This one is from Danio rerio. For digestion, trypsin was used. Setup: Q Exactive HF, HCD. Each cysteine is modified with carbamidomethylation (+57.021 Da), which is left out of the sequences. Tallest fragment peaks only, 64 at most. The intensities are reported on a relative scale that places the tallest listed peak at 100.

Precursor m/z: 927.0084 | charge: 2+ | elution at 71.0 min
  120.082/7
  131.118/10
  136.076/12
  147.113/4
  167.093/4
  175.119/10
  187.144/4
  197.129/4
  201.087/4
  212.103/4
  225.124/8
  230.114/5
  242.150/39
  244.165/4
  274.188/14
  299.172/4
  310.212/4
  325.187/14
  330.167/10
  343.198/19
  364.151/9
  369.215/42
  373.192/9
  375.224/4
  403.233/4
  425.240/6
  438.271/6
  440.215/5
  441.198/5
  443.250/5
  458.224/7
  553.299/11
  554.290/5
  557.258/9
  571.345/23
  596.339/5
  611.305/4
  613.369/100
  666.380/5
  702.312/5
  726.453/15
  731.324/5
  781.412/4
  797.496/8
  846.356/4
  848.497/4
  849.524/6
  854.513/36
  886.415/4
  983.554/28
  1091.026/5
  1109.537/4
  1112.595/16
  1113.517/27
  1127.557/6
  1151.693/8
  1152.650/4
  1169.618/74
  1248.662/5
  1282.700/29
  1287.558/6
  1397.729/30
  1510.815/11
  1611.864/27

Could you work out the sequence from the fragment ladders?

The precursor has m/z 927.0084 and charge 2+, which gives a neutral mass of 1852.002 Da.

y series, read from the C-terminus, beginning at water plus a proton (19.018):
y1 175.119: +156.101 = R
y2 274.188: +99.069 = V
y3 403.233: +129.045 = E
y5 613.369: +210.136 = perhaps L/I + P (order unknown)
y6 726.453: +113.084 = L/I
y7 797.496: +71.043 = A
y8 854.513: +57.017 = G
y9 983.554: +129.041 = E
y10 1112.595: +129.041 = E
y11 1169.618: +57.023 = G
y12 1282.700: +113.082 = L/I
y13 1397.729: +115.029 = D
y14 1510.815: +113.086 = L/I
y15 1611.864: +101.049 = T
Going from the last y ion to the whole peptide (MH+): 241.15 = perhaps L/I + Q (order unknown)

b series, reading in from the N-terminus, initial value a proton (1.007):
b2 242.150: +241.143 = perhaps L/I + Q (order unknown)
b3 343.198: +101.048 = T
b 1127.557: +784.359 = an unresolved gap

Together the steps give [gap 241.143]TLDLGEEGAL[gap 210.136]EVR, with each open stretch written as its mass. L stands for leucine or isoleucine, which have the same mass.

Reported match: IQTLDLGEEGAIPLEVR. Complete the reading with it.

IQ weighs 241.143, for the gap of 241.143.
PL weighs 210.137, for the gap of 210.136.
Whole peptide: calculated 1851.994 Da, measured 1852.002.

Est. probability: 99%
Peak annotations: 175.119 y1 | 212.103 int. QT-H2O | 225.124 b2-NH3 | 230.114 int. QT | 242.150 b2 | 274.188 y2 | 325.187 b3-H2O | 330.167 int. TLD | 343.198 b3 | 403.233 y3 | 438.271 b4-H2O | 443.250 int. TLDL | 458.224 int. QTLD | 553.299 b5-H2O | 596.339 y5-NH3 | 613.369 y5 | 666.380 b6-H2O | 726.453 y6 | 797.496 y7 | 854.513 y8 | 983.554 y9 | 1112.595 y10 | 1127.557 b11 | 1169.618 y11 | 1282.700 y12 | 1397.729 y13 | 1510.815 y14 | 1611.864 y15